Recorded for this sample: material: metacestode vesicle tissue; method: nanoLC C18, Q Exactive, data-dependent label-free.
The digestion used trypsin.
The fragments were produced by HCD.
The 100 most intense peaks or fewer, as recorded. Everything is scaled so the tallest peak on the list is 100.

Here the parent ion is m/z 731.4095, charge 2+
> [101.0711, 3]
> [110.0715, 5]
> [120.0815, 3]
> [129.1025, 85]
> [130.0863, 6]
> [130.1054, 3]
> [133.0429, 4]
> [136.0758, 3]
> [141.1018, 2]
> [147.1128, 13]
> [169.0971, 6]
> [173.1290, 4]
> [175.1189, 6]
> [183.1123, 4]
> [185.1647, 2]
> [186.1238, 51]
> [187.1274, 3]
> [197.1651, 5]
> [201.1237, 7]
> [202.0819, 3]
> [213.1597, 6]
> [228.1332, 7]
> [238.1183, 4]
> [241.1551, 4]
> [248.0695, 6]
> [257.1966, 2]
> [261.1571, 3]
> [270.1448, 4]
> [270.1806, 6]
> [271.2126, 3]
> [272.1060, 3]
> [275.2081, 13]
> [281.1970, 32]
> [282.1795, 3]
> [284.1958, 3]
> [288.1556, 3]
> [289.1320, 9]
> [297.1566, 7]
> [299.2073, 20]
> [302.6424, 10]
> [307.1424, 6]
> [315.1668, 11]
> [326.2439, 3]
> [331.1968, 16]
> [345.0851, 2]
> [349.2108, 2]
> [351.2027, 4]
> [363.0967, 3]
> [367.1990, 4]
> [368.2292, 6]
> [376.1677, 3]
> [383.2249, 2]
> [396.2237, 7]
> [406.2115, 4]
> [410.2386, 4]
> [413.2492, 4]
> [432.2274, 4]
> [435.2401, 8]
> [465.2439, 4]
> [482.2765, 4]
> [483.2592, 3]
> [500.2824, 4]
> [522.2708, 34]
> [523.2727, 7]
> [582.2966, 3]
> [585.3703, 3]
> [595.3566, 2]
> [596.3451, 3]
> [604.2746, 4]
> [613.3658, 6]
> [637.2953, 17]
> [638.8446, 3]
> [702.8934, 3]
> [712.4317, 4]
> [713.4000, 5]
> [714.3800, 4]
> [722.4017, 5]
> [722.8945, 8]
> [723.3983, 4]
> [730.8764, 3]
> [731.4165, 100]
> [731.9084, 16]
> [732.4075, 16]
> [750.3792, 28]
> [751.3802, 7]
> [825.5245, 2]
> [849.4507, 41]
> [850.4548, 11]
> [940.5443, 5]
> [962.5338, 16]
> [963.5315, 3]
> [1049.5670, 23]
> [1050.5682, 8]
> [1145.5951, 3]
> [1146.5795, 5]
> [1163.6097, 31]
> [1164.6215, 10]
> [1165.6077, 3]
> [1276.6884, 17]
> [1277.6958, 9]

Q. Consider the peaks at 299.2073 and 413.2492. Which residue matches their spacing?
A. A residue mass of 114.0429, that of asparagine (N), matches the observed gap of 114.0419.

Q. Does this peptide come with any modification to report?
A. Yes, specifically carbamidomethylation on C11.

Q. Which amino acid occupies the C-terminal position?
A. K, lysine.

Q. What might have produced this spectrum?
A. GKLNSIVLDSC[Carbamidomethyl]KK, 99%

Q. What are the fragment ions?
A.
y(1): 147.1128
y(2): 275.2081
y(3): 435.2401
y(4): 522.2708
y(5): 637.2953
y(6): 750.3792
y(7): 849.4507
y(8): 962.5338
y(9): 1049.5670
y(10): 1163.6097
y(11): 1276.6884
y(11)^2: 638.8446
y(12)^2: 702.8934
b(2): 186.1238
b(3): 299.2073
b(4): 413.2492
b(5): 500.2824
b(6): 613.3658
b(7): 712.4317
b(8): 825.5245
b(9): 940.5443
y(1)-H2O: 129.1025
y(1)-NH3: 130.0863
y(2)-H2O: 257.1966
y(10)-H2O: 1145.5951
y(10)-NH3: 1146.5795
b(2)-NH3: 169.0971
b(3)-H2O: 281.1970
b(3)-NH3: 282.1795
b(4)-NH3: 396.2237
b(5)-H2O: 482.2765
b(5)-NH3: 483.2592
b(6)-H2O: 595.3566
b(6)-NH3: 596.3451
a(3): 271.2126
a(6): 585.3703
precursor-H2O^2: 722.4017
precursor-NH3^2: 722.8945
int. SI-CO: 173.1290
int. SI-H2O: 183.1123
int. IV-CO: 185.1647
int. SI: 201.1237
int. NS: 202.0819
int. IV: 213.1597
int. LN: 228.1332
int. SC[Carbamidomethyl]: 248.0695
int. C[Carbamidomethyl]K: 289.1320
int. LNS-H2O: 297.1566
int. LNS: 315.1668
int. IVL: 326.2439
int. DSC[Carbamidomethyl]-H2O: 345.0851
int. DSC[Carbamidomethyl]: 363.0967
int. SC[Carbamidomethyl]K: 376.1677
imm(C(cam)): 133.0429
y(1)-H2O 13C: 130.1054
b(2) 13C: 187.1274
y(4) 13C: 523.2727
precursor-NH3^2 13C: 723.3983
y(6) 13C: 751.3802
y(7) 13C: 850.4548
y(8) 13C: 963.5315
y(9) 13C: 1050.5682
y(10) 13C: 1164.6215
y(11) 13C: 1277.6958